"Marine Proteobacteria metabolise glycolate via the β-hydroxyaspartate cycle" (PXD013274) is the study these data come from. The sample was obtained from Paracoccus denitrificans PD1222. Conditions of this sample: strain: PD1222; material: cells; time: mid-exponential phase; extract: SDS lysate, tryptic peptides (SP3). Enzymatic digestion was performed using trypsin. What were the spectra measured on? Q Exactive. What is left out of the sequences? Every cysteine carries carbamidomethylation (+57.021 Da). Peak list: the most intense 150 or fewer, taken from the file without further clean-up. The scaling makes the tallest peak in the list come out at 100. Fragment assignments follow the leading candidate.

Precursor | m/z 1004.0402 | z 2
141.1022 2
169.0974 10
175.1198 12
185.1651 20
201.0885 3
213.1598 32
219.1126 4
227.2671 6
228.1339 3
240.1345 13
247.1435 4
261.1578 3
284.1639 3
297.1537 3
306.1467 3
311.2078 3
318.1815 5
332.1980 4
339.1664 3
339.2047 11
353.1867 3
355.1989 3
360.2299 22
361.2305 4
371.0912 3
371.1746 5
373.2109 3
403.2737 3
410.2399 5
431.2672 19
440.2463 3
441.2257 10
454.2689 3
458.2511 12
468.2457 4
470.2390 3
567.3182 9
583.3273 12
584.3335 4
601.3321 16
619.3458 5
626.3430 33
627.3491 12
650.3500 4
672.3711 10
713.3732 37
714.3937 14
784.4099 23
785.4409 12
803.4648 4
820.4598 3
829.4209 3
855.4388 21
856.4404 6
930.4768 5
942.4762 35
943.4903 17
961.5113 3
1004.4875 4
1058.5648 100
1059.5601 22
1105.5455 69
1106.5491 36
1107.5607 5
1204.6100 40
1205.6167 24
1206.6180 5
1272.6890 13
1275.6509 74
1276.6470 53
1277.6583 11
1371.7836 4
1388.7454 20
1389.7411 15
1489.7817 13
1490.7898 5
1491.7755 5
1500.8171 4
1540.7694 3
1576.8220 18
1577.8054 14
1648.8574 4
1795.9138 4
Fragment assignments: 1275.6509 (y12), 1105.5455 (y10), 1276.6470 (y12 M+1), 1204.6100 (y11), 713.3732 (y6), 1106.5491 (y10 M+1), 942.4762 (y9), 626.3430 (y5), 213.1598 (b2), 1205.6167 (y11 M+1), 784.4099 (y7), 360.2299 (b3), 855.4388 (y8), 1388.7454 (y13), 185.1651 (a2), 431.2672 (b4), 1576.8220 (y15), 601.3321 (b6-H2O), 1389.7411 (y13 M+1), 1489.7817 (y14), 175.1198 (y1), 458.2511 (y3), 627.3491 (y5 M+1), 1277.6583 (y12 M+2), 441.2257 (y3-NH3), 169.0974 (internal-PA), 856.4404 (y8 M+1), 1206.6180 (y11 M+2), 318.1815 (internal-VFA), 619.3458 (b6), 1107.5607 (y10 M+2), 1490.7898 (y14 M+1), 219.1126 (internal-FA), 803.4648 (b8), 361.2305 (b3 M+1), 247.1435 (internal-VF), 373.2109 (internal-ASTI), 403.2737 (a4), 306.1467 (internal-FAS), 141.1022 (internal-PA-CO)
Peptide candidates: {"IVFASTIAVYSAASPAPWR": 0.99}
Chemical formula: C95H143N23O25
Precursor error: +1.6 ppm
Matched intensity: 67%
Bond coverage: 15 of 18
Protein match: NAD-dependent epimerase/dehydratase (Pden_3553, A1B7X9)
Residues: 105-123